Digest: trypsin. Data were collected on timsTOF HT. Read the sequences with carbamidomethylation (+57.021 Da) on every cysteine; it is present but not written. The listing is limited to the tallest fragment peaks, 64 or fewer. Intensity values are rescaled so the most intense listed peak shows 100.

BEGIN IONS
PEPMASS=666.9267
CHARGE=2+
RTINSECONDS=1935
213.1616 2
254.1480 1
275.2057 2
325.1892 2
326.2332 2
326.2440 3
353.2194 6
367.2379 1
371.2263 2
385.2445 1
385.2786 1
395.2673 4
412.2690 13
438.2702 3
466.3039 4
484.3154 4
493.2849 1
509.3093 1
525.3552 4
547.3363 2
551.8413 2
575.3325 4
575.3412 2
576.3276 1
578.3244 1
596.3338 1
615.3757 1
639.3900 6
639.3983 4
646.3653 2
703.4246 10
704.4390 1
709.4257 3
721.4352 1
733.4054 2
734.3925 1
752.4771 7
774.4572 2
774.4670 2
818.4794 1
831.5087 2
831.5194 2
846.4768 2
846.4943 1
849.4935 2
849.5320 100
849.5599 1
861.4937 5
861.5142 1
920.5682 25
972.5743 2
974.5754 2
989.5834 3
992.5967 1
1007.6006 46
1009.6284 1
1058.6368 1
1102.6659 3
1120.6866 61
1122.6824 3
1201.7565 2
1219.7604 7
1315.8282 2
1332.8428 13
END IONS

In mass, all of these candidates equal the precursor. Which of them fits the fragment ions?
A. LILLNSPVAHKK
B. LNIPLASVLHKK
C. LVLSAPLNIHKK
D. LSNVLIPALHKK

C
Matched b and y ions: 4 for A, 7 for B, 14 for C and 5 for D.

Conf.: confident
Peak labels:
- b2, 213.16
- y2, 275.21
- int PLN, 325.19
- b3, 326.24
- int VLSA, 371.23
- b4-H2O, 395.27
- y3, 412.27
- int PLNI, 438.27
- b5-H2O, 466.30
- b5, 484.32
- int NIHK, 493.28
- y4, 525.36
- y10-H2O++, 551.84
- int PLNIH, 575.33
- y5, 639.39
- int PLNIHK, 703.42
- y6, 752.48
- y7, 849.53
- y8, 920.57
- y9-H2O, 989.58
- y9, 1007.60
- b10, 1058.64
- y10-H2O, 1102.67
- y10, 1120.69
- y11-H2O, 1201.76
- y11, 1219.76
- precursor, 1332.84